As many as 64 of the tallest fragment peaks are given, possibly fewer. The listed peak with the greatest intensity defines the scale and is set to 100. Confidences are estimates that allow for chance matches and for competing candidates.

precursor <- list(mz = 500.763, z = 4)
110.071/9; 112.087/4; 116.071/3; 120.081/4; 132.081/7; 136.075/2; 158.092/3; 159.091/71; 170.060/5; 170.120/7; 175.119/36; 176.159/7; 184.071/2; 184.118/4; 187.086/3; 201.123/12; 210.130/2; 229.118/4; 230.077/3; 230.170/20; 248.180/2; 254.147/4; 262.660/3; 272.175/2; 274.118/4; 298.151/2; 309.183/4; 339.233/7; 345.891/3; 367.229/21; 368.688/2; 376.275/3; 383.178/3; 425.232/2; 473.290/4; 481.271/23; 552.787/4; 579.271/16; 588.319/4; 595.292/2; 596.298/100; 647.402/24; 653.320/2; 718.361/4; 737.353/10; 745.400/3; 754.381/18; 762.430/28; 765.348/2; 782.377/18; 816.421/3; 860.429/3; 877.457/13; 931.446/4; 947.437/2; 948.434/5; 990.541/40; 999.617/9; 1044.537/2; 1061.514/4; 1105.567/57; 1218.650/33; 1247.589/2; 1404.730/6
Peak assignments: 110.07 = imm(H); 112.09 = imm(R-NH3); 158.09 = y1-NH3; 159.09 = imm(W); 175.12 = y1; 184.12 = b1++; 201.12 = internal-ID-CO; 229.12 = internal-ID; 230.08 = internal-ND; 230.17 = intact tag; 339.23 = a1; 367.23 = b1; 383.18 = b4-NH3++; 473.29 = internal-DK[TMT6plex]; 481.27 = b2; 579.27 = b3-NH3; 588.32 = internal-DDK[TMT6plex]; 596.30 = b3; 647.40 = y3; 745.40 = y4-NH3; 754.38 = a4; 762.43 = y4; 765.35 = b4-NH3; 782.38 = b4; 860.43 = y5-NH3; 877.46 = y5; 990.54 = y6; 1105.57 = y7; 1218.65 = y8; 1404.73 = y9
Call: [TMT6plex]-HNDWIDLDDK[TMT6plex]DR (confidence 0.99)
Modifications: a TMT 6/10/11-plex tag on the N-terminus and a TMT 6/10/11-plex tag on K10
Formula: C81[13C]8H136N22[15N]2O28
Theoretical neutral mass: 1999.0165 Da
Backbone bonds with an ion: 10 of 11
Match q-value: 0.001
Source protein: Uncharacterized protein (NEMVEDRAFT_v1g244314, A7SCK3)
Species: Nematostella vectensis
Measured neutral mass: 1999.023 Da
Residues the ladder does not order: K10-D11

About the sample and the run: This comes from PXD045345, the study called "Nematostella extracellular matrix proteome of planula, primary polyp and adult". Material from Nematostella vectensis was analysed. The sample: material: decellularized mesoglea (extracellular matrix). The sample was digested using trypsin. What were the spectra measured on? Q Exactive.